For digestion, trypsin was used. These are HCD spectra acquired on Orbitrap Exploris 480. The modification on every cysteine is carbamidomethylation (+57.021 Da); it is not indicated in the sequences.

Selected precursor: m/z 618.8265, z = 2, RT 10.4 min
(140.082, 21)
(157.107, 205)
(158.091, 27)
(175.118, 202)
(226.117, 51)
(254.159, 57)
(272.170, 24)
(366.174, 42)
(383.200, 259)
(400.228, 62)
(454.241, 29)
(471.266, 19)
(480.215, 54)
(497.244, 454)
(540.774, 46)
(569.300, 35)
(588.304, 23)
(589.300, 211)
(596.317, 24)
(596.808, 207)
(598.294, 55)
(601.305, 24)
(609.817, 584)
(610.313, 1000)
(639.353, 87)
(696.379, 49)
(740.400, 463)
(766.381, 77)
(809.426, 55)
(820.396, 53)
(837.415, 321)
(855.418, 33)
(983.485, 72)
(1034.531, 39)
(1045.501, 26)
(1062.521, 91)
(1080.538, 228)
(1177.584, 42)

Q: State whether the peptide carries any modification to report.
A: No, nothing to report.

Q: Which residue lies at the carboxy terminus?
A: The residue is arginine (R).

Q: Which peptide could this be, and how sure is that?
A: RPGADTPAAPQR (99%)

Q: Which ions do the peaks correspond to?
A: 157.107: y1-H2O, 158.091: y1-NH3, 175.118: y1, 226.117: PQ internal, 254.159: b2, 383.200: y3-NH3, 400.228: y3, 454.241: y4-NH3, 471.266: y4, 480.215: b5-NH3, 497.244: b5, 540.774: y11++, 598.294: b6, 609.817: parent-H2O++, 610.313: parent-NH3++, 639.353: y6, 740.400: y7, 766.381: b8, 809.426: a9, 820.396: b9-NH3, 837.415: b9, 855.418: y8, 983.485: y10, 1034.531: a11, 1045.501: b11-NH3, 1062.521: b11, 1080.538: y11

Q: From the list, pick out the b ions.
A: b2, b5, b6, b8, b9 and b11.

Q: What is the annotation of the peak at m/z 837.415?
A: The m/z 837.415 peak is b9, meaning the first 9 residues (RPGADTPAA), charge 1+.